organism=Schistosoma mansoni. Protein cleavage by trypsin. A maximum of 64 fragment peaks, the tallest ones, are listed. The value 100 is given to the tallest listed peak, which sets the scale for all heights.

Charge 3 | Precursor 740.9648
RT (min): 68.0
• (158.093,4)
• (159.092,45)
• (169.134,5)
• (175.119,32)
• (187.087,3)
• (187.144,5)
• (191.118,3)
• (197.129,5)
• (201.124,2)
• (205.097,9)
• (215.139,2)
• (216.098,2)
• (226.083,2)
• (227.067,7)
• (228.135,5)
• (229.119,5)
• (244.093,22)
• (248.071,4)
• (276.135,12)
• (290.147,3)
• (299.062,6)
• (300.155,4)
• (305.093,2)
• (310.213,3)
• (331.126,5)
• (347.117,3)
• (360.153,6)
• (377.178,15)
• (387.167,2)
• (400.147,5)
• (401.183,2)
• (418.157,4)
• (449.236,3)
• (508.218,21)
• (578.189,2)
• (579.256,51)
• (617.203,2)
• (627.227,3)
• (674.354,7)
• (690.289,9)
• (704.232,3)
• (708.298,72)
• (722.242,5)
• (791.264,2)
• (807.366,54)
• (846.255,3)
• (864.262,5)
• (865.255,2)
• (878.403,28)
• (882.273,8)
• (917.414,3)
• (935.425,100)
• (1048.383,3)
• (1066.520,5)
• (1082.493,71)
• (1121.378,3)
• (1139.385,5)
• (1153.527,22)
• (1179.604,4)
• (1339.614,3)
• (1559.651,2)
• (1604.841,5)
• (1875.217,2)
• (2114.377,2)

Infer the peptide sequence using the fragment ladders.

A precursor at m/z 740.9648 with charge 3+ means a neutral mass of 2219.873 Da.

Take water plus a proton (19.018) as the start and read the y series from the C-terminus:
y1 175.119: +156.101 = R
y2 290.147: +115.028 = D
y3 377.178: +87.031 = S
y4 508.218: +131.040 = M
y5 579.256: +71.038 = A
y6 708.298: +129.042 = E
y7 807.366: +99.068 = V
y8 878.403: +71.037 = A
y9 935.425: +57.022 = G
y10 1082.493: +147.068 = F
y11 1153.527: +71.034 = A
y12 1339.614: +186.087 = W
The last y ion falls 881.27 short of MH+, which corresponds to a gap (residues unknown)

b-ion ladder, read starting at the N-terminus, from a single proton (1.007):
b2 244.093: +243.086 = a mass that would fit D + Q, or E + N, or G + W
b3 331.126: +87.033 = S
b4 418.157: +87.031 = S
b5 578.189: +160.032 = C(+57.02)
b7 722.242: +144.053 = a mass that would fit G + S
b8 882.273: +160.031 = C(+57.02)
b10 1139.385: +257.112 = a mass that would fit A + W, or E + Q

Sequence with mass gaps: (243.086 Da)SSC[Carbamidomethyl](144.053 Da)C[Carbamidomethyl]WAFGAVEAMSDR.

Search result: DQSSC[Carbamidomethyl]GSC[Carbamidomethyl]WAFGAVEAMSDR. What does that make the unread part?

DQ weighs 243.086, for the gap of 243.086.
GS weighs 144.053, for the gap of 144.053.
The peptide's calculated mass is 2219.867 Da.

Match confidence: very strong
Assignments:
158.093,y1-NH3
159.092,Imm-W
175.119,y1
201.124,int(VE-CO)
205.097,int(FG)
216.098,a2
226.083,b2-H2O
227.067,b2-NH3
228.135,int(GAV)
229.119,int(VE)
244.093,b2
248.071,int(SC[Carbamidomethyl])
276.135,int(AFG)
290.147,y2
300.155,int(AVE)
305.093,int(SC[Carbamidomethyl]G)
331.126,b3
347.117,int(C[Carbamidomethyl]W)
360.153,y3-NH3
377.178,y3
400.147,b4-H2O
418.157,b4
508.218,y4
578.189,b5
579.256,y5
617.203,b6-H2O
690.289,y6-H2O
704.232,b7-H2O
708.298,y6
722.242,b7
807.366,y7
864.262,b8-H2O
878.403,y8
882.273,b8
917.414,y9-H2O
935.425,y9
1082.493,y10
1121.378,b10-H2O
1139.385,b10
1153.527,y11
1339.614,y12